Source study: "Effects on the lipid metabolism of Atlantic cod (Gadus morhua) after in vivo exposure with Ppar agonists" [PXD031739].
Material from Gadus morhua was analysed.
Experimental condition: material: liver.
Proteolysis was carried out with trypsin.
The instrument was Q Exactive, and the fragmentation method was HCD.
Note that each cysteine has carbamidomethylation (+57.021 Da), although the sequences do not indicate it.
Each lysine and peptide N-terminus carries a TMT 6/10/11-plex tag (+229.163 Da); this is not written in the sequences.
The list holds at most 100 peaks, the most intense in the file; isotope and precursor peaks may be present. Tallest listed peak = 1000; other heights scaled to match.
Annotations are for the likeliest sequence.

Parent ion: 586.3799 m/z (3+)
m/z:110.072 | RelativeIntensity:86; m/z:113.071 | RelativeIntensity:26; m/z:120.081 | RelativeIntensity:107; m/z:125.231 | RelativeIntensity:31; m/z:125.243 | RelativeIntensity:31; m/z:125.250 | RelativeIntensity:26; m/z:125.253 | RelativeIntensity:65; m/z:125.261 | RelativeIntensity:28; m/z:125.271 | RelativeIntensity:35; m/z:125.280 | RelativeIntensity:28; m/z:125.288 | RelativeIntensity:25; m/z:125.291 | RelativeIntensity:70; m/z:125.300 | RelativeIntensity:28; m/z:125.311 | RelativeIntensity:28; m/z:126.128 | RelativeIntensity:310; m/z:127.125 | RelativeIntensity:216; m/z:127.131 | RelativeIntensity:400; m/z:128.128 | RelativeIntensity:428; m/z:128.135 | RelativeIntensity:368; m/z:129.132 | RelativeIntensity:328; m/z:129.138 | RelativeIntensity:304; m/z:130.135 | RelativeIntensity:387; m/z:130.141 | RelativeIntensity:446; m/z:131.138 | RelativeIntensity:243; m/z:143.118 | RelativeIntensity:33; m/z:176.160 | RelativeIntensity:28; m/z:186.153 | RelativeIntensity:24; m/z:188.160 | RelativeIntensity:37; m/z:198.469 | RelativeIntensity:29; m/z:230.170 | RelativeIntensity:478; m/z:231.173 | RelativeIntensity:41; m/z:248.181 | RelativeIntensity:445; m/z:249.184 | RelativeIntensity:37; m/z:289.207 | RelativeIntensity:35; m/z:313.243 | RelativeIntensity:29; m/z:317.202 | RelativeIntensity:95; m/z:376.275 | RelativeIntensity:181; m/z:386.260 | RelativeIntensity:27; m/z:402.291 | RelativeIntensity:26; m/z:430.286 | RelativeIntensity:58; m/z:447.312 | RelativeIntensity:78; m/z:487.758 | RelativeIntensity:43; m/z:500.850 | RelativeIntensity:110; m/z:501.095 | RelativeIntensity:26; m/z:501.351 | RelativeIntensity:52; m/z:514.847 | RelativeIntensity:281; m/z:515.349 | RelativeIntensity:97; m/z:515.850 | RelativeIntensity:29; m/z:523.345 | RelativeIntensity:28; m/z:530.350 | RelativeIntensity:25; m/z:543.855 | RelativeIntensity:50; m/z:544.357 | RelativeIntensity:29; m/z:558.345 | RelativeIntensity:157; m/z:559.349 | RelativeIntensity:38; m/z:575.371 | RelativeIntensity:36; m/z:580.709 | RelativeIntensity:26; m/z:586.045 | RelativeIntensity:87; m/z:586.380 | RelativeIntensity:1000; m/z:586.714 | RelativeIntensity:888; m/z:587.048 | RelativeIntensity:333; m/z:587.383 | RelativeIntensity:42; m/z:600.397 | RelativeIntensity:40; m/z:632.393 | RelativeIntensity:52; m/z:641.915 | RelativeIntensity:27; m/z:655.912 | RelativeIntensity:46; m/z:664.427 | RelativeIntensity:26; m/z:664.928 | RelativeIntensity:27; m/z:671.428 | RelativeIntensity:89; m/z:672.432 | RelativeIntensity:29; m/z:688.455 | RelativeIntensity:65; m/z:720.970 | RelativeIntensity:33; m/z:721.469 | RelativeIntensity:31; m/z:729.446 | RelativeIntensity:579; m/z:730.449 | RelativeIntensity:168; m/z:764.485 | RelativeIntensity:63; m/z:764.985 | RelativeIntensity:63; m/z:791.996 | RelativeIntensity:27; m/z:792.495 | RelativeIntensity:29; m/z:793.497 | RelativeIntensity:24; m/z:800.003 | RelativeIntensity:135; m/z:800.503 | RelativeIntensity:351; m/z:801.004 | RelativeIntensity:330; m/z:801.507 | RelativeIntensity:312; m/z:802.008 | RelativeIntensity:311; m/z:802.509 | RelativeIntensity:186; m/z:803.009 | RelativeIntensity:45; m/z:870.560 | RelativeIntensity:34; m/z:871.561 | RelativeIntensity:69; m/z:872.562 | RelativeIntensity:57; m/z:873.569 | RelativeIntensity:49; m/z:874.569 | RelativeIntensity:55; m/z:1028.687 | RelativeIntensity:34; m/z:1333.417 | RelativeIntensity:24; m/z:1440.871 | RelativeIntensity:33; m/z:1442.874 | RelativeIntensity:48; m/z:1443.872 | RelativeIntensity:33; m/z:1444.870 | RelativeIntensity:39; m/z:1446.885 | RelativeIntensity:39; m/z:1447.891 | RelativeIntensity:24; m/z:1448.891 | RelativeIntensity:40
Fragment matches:
- 376.275: y1+
- 447.312: y2+
- 575.371: y3+
- 632.393: y4+
- 729.446: y5+
- 543.855: y6++
- 600.397: y7++
- 664.427: y8++
- 720.970: y9++
- 317.202: b1+
- 430.286: b2+
- 558.345: b3+
- 671.428: b4+
- 1028.687: b5+
- 514.847: b5++
- 655.912: b8++
- 289.207: a1+
- 402.291: a2+
- 530.350: a3+
- 580.709: parent-NH3+++
- 586.380: parent+++
- 230.170: whole tag
- 126.128: tag reporter
- 127.125: tag reporter
- 127.131: tag reporter
- 128.128: tag reporter
- 128.135: tag reporter
- 129.132: tag reporter
- 129.138: tag reporter
- 130.135: tag reporter
- 130.141: tag reporter
- 131.138: tag reporter
- 231.173: whole tag isotope
- 515.349: b5++ isotope
- 515.850: b5++ 2nd isotope
- 544.357: y6++ isotope
- 559.349: b3+ isotope
- 586.714: parent+++ isotope
- 587.048: parent+++ 2nd isotope
- 587.383: parent+++ 3rd isotope
- 664.928: y8++ isotope
- 672.432: b4+ isotope
- 721.469: y9++ isotope
- 730.449: y5+ isotope
Assignment: SLQLKPGQAK [almost certain, 99%]
Chemical formula: C71[13C]12H144N17[15N]3O20
Error: -0.0 ppm
Explained intensity: 67%
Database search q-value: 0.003
Organism: Gadus morhua
Observed mass: 1756.118 Da
Termini: one end was not made by the enzyme